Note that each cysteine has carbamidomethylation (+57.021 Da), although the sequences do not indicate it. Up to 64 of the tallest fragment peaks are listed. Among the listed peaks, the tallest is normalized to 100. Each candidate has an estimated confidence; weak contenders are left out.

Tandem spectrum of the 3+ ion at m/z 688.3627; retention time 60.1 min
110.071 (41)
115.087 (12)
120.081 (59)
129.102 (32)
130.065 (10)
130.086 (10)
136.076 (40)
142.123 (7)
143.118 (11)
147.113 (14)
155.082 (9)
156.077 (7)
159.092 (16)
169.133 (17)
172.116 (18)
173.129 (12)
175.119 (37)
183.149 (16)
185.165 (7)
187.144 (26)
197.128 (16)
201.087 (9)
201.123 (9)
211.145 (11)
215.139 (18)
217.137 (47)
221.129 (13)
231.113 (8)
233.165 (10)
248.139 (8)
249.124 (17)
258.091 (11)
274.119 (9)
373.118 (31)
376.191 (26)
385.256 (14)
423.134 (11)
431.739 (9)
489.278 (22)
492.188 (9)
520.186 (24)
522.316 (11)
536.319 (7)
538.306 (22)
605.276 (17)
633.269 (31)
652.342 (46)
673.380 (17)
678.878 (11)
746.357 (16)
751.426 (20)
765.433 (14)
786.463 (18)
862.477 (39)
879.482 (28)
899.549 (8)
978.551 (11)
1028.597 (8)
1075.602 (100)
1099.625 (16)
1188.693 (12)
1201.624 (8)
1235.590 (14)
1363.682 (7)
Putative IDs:
1) LTVSWLKDEEPLYISNR	0.99
Modified residues: none; Formula: C94H147N23O29; Mass error: -3.5 ppm; Explained intensity: 27%; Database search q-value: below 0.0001; Protein match: Neurofascin (NFASC, G1T9B9); Residues: 627-643
Annotation:
- y1, 175.119
- y3, 376.191
- y4, 489.278
- y5, 652.342
- y6, 765.433
- y7, 862.477
- y7²⁺, 431.739
- y10, 1235.590
- y11, 1363.682
- b2, 215.139
- b2-H2O, 197.128
- a2, 187.144
- imm. Y, 136.076
- imm. W, 159.092
Probably mixed in: MIPCDFLIPVQTQHPIR/3 at m/z 689.03, with y3 385.256, y4 522.316, y6 751.426, y7 879.482, y8 978.551, y9 1075.602, y10 1188.693

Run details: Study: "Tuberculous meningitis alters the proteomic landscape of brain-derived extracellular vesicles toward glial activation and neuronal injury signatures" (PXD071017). Species sampled: Oryctolagus cuniculus. Recorded for this sample: material: brain-derived extracellular vesicles. Proteins were digested with trypsin. Spectrometer: Orbitrap Exploris 240.